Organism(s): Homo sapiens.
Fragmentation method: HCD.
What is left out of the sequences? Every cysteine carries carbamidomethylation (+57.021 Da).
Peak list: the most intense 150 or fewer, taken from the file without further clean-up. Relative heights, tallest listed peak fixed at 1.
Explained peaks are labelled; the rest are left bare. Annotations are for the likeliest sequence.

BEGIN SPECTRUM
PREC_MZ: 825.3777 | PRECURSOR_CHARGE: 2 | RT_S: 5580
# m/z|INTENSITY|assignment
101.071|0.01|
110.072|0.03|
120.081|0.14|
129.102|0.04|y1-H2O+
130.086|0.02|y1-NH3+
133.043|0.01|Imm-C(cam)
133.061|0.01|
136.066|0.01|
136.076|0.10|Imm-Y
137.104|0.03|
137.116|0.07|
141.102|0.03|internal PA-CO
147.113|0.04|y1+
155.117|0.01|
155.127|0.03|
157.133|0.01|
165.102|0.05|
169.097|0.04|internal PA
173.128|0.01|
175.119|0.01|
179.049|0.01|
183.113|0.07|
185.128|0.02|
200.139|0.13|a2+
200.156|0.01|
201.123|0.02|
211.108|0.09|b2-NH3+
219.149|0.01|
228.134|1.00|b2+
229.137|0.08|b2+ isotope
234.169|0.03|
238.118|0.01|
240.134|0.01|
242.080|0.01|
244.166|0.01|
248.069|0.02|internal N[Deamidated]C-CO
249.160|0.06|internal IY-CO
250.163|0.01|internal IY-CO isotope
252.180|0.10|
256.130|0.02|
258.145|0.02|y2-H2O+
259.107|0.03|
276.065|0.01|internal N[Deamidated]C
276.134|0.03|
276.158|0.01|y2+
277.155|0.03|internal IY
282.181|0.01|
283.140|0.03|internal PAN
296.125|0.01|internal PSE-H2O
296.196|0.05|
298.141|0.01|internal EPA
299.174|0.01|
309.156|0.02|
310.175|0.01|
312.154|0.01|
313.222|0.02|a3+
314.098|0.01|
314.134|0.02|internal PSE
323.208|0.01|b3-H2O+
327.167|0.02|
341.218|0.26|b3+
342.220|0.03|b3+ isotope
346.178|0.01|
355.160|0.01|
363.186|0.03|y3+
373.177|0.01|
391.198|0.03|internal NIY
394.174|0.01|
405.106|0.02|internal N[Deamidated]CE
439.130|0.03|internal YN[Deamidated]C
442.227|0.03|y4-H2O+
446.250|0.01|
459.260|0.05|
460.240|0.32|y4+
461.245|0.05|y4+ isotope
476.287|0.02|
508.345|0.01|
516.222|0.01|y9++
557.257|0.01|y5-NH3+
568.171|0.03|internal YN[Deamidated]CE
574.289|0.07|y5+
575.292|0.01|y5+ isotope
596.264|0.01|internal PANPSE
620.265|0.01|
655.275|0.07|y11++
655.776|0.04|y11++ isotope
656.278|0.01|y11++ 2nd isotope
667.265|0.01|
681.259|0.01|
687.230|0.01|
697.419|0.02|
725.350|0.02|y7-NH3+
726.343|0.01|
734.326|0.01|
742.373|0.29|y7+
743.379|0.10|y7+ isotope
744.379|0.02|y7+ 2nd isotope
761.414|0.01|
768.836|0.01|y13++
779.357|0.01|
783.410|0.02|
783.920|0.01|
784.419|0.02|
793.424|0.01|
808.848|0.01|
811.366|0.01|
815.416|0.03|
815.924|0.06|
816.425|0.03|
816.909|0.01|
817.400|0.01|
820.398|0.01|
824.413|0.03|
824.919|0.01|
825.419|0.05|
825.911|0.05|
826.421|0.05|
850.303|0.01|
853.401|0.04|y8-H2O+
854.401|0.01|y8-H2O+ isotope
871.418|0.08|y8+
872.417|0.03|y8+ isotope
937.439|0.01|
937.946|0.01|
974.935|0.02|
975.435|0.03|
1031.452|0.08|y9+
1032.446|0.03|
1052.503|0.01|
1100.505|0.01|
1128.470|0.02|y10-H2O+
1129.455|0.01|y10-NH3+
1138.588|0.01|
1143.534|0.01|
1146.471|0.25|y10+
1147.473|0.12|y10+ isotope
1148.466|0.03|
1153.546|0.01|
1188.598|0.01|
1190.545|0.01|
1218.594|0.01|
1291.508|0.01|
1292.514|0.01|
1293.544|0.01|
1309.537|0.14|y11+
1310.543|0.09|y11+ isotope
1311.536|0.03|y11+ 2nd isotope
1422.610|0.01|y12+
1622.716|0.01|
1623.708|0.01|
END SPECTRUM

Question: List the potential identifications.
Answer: INIYN[Deamidated]CEPANPSEK, high, 99%

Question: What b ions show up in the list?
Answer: b2 and b3.